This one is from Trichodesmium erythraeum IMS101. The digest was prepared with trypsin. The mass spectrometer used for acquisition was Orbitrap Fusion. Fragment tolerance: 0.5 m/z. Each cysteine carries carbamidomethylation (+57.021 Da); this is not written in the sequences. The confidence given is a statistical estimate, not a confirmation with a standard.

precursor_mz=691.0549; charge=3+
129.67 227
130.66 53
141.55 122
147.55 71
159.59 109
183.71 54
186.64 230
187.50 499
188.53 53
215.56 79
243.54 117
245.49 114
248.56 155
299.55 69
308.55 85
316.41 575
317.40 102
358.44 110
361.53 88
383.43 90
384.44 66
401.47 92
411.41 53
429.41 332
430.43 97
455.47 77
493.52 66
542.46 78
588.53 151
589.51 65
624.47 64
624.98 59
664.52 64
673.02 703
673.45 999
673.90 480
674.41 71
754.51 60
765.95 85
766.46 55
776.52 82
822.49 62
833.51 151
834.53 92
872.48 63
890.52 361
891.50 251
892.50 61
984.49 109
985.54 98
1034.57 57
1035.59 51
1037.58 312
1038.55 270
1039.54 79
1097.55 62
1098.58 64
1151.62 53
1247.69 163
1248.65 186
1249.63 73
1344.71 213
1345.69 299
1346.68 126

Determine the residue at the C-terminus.
Lysine [K].

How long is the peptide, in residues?
Residue count: 21.

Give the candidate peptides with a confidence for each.
- ADELIGKPPIFGGSTGGLLTK | 99%

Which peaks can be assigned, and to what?
316.41 (b3) | 361.53 (y3) | 429.41 (b4) | 430.43 (b4 iso1) | 542.46 (b5) | 588.53 (y6) | 589.51 (y6 iso1) | 624.47 (y13++) | 673.02 (y14++) | 776.52 (y8) | 833.51 (y9) | 834.53 (y9 iso1) | 872.48 (y10-H2O) | 890.52 (y10) | 891.50 (y10 iso1) | 1034.57 (b10) | 1037.58 (y11) | 1247.69 (y13) | 1344.71 (y14)

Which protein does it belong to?
Photosystem I reaction center subunit II (Tery_3791, Q10Y37), residues 2 to 22.

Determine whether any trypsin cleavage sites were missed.
None present.